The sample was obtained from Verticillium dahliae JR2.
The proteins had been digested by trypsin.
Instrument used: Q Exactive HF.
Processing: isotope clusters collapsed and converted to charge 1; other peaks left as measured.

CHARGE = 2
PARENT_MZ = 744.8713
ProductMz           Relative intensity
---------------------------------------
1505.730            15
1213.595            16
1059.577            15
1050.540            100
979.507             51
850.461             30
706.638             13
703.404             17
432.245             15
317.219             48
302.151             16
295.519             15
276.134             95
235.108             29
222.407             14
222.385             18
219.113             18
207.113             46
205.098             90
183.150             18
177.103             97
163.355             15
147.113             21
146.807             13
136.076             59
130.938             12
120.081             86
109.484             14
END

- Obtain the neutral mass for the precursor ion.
  That works out to 1487.728 Da: (m/z − 1.00728) × 2.

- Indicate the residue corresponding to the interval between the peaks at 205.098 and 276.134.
  The distance between the peaks is 71.036, which fits the residue mass of alanine (A), 71.037.

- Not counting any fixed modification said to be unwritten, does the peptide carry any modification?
  No modification to report.

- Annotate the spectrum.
  147.11 = y1+ +K | 317.22 = y3+ +GL | 432.25 = y4+ +D | 703.40 = y7+ +ATV | 850.46 = y8+ +F | 979.51 = y9+ +E | 1050.54 = y10+ +A | 1213.60 = y11+ +Y | 205.10 = b2+ +GF | 276.13 = b3+ +A | 177.10 = a2+ | 207.11 = int. AY-CO | 219.11 = int. FA | 235.11 = int. AY | 120.08 = Imm-F | 136.08 = Imm-Y

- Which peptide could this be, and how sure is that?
  GFAYAEFATVDGLK
Assignment confidence: 0.99
Next best: none found

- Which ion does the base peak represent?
  mz=1050.540; ion=y10+; description=the last 10 residues (AEFATVDGLK), charge 1+